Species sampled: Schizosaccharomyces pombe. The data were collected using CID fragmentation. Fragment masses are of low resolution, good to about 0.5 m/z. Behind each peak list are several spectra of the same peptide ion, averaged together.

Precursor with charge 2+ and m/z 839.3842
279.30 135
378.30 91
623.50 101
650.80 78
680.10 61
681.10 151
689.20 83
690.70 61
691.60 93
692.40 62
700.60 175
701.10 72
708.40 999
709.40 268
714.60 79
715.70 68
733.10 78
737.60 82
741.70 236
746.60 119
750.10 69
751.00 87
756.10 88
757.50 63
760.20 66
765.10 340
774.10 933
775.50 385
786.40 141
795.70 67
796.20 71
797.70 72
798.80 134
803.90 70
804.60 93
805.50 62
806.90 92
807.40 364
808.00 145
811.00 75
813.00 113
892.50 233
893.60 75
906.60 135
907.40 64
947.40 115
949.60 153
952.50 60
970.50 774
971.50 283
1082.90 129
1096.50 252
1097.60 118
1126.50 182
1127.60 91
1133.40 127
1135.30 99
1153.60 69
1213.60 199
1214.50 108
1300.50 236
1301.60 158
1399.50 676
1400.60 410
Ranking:
1) SVDYSRPSGM[Oxidation]GFVM[Oxidation]I (high, 99%)
Molecular formula: C72H112N18O24S2
Theoretical neutral mass: 1676.7538 Da
Matched intensity: 63%
Protein match: Glycylpeptide N-tetradecanoyltransferase (nmt1, O43010)
Species: Schizosaccharomyces pombe
Order not fixed by the main ion series: P7-S8
Fragment matches:
y2 279.30
y3 378.30
y7 786.40
y9 970.50
y10 1126.50
y11 1213.60
y12 2+ 689.20
y13 2+ 746.60
y14 2+ 796.20
b6 708.40
b8 892.50
b9 949.60
b10 1096.50
b11 1153.60
b12 1300.50
b12 2+ 650.80
b13 1399.50
b13 2+ 700.60
b14 2+ 774.10
y9-H2O 952.50
b6 isotope 709.40
b8 isotope 893.60
y9 isotope 971.50
b10 isotope 1097.60
y10 isotope 1127.60
y11 isotope 1214.50
b12 isotope 1301.60
b13 isotope 1400.60